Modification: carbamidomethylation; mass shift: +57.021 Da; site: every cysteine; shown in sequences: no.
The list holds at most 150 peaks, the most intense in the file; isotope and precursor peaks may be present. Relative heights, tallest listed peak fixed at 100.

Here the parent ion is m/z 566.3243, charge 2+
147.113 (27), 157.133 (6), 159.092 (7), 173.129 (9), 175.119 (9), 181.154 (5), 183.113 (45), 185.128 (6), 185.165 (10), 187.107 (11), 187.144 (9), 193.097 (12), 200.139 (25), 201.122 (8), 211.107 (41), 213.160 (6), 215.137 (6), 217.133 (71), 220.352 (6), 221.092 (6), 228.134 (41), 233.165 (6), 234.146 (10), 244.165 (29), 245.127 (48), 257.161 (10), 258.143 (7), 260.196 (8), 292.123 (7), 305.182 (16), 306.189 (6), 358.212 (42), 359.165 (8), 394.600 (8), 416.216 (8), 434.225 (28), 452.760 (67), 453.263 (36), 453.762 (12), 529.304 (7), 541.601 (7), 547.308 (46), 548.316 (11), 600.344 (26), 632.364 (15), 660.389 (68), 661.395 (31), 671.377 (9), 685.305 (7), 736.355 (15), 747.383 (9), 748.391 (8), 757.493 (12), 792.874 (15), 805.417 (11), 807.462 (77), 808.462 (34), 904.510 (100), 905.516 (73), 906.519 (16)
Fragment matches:
| m/z | ion |
|---|---|
| 904.510 | y8+ |
| 807.462 | y7+ |
| 905.516 | y8+ 13C |
| 217.133 | internal PF-CO |
| 660.389 | y6+ |
| 452.760 | y8++ |
| 245.127 | internal PF |
| 547.308 | y5+ |
| 358.212 | internal PFL |
| 228.134 | b2+ |
| 211.107 | b2-NH3+ |
| 453.263 | y8++ 13C |
| 808.462 | y7+ 13C |
| 661.395 | y6+ 13C |
| 434.225 | y4+ |
| 147.113 | y1+ |
| 200.139 | a2+ |
| 906.519 | y8+ 13C2 |
| 305.182 | y3+ |
| 453.762 | y8++ 13C2 |
| 548.316 | y5+ 13C |
| 234.146 | y2+ |
| 671.377 | internal PFLLEA |
| 416.216 | y4-H2O+ |
| 306.189 | y3+ 13C |
Candidate sequences: {"INPFLLEASK": "toss-up", "LNPFLLEASK": "toss-up"}

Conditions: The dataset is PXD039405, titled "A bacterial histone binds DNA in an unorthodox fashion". Recorded for this sample: organism: Bdellovibrio bacteriovorus; material: cells; extract: whole cell extract; method: Q Exactive, HCD, 120 min gradient. Digestion was done with trypsin. Fragmented by HCD.